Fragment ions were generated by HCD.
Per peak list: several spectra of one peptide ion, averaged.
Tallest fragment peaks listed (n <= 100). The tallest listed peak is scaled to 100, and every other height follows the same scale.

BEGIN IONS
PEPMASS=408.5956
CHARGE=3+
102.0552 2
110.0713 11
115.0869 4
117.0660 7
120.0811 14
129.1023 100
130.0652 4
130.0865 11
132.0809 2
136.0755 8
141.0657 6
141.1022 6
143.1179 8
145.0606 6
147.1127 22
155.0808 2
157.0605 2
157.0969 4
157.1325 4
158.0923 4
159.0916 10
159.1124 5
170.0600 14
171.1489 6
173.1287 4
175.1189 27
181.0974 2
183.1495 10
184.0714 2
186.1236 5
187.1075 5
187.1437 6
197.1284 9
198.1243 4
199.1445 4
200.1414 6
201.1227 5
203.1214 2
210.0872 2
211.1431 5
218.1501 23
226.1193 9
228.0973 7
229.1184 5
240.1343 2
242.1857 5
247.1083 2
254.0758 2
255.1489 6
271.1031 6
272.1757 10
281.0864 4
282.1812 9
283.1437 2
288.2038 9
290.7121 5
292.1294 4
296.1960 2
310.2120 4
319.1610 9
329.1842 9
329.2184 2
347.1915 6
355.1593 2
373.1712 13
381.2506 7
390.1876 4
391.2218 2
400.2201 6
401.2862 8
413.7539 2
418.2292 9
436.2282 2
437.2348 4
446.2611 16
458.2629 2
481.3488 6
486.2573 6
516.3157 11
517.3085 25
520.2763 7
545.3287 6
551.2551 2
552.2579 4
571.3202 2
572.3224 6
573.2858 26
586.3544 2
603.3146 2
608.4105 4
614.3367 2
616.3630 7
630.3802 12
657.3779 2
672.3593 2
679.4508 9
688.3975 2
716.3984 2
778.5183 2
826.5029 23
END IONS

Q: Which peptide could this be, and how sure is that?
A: VGLKPIAVVEAK, probability 99%

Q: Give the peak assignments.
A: {"102.0552": "imm(E)", "129.1023": "a2", "130.0865": "y1-NH3", "147.1127": "y1", "157.0969": "b2", "200.1414": "y2-H2O", "201.1227": "y2-NH3", "218.1501": "y2", "242.1857": "a3", "282.1812": "internal-PIA", "296.1960": "b6-NH3++", "329.1842": "y3-H2O", "347.1915": "y3", "381.2506": "b4-NH3", "413.7539": "y8++", "446.2611": "y4", "545.3287": "y5", "608.4105": "b6", "616.3630": "y6", "679.4508": "b7", "778.5183": "b8", "826.5029": "y8"}

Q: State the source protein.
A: Type I restriction enzyme EcoKI endonuclease subunit (hsdR, P08956), residues 303 to 314.

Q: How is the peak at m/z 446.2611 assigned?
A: What appears at m/z 446.2611 is y4, namely the last 4 residues (VEAK), charge 1+.